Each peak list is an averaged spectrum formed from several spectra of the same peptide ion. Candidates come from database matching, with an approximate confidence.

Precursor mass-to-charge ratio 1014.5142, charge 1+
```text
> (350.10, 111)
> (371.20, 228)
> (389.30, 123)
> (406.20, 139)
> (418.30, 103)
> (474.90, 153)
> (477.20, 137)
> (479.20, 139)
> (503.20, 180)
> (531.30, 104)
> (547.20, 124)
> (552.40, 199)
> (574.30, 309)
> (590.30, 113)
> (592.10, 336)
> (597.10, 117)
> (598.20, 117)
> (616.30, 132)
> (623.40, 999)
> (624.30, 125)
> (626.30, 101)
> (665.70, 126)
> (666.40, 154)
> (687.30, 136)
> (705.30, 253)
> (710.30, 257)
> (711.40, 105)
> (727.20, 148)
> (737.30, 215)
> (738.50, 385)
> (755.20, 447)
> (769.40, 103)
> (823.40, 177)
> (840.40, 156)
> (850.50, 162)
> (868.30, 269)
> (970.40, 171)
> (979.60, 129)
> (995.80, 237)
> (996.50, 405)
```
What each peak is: 389.30 (y3), 552.40 (y4), 623.40 (y5), 624.30 (y5+i), 626.30 (b5), 737.30 (b6-18), 738.50 (y6), 755.20 (b6), 840.40 (a7), 850.50 (b7-18), 868.30 (b7), 996.50 (precursor-18)
Best match: LYDAYELK - 99%
Matched intensity: 44%
Cleavages seen: 6 of 7
Protein: Annexin A5 (ANXA5, P08758)
Position in protein: 90-97
Taxon: Homo sapiens
Residues the ladder does not order: L1-Y2

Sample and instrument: The material is from Homo sapiens. The fragmentation method was CID. MS2 resolution: low (0.5 m/z tolerance).